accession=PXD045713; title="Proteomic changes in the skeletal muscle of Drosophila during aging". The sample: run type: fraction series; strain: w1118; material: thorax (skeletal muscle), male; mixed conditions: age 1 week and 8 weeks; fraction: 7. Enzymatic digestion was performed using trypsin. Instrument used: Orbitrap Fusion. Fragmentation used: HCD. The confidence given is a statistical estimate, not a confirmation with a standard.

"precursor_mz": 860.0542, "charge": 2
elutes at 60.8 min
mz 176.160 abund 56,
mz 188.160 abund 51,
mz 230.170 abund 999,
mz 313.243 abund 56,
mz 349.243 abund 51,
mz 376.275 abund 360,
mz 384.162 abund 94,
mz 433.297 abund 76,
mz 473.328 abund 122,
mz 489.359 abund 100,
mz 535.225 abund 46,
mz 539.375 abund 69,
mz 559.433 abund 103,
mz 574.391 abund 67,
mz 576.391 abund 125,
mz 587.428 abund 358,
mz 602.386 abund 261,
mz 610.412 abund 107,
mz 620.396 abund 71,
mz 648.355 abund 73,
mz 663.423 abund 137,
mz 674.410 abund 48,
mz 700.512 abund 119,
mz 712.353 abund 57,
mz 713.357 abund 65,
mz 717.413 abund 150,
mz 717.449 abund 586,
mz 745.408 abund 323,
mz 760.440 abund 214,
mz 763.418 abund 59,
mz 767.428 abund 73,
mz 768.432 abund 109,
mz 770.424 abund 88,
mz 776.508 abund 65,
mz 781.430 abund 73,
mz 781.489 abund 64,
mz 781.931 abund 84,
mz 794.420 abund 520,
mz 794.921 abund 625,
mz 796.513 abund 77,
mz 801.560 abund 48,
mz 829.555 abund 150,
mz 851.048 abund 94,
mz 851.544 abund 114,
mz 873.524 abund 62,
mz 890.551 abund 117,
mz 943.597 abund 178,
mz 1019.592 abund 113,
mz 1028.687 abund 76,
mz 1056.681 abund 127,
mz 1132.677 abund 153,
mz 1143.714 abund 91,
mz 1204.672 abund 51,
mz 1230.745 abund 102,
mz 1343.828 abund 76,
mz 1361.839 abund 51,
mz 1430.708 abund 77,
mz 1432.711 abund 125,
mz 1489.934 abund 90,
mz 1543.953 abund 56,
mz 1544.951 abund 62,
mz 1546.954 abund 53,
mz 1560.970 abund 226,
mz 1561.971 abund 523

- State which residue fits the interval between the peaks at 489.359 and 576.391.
  It works out to 87.032, which fits serine (S) (residue mass 87.032).

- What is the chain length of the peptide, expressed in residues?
  Residue count: 9.

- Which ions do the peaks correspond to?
  376.275 (y(1)), 489.359 (y(2)), 576.391 (y(3)), 663.423 (y(4)), 776.508 (y(5)), 890.551 (y(6)), 1019.592 (y(7)), 1132.677 (y(8)), 587.428 (b(1)), 700.512 (b(2)), 829.555 (b(3)), 943.597 (b(4)), 1056.681 (b(5)), 1143.714 (b(6)), 1230.745 (b(7)), 1343.828 (b(8)), 873.524 (y(6)-NH3), 559.433 (a(1)), 801.560 (a(3)), 1028.687 (a(5)), 851.048 (parent-H2O++), 851.544 (parent-NH3++), 230.170 (whole tag)

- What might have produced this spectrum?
  #1 (+229.16)-K(+229.16)IENLSSLK(+229.16): 99%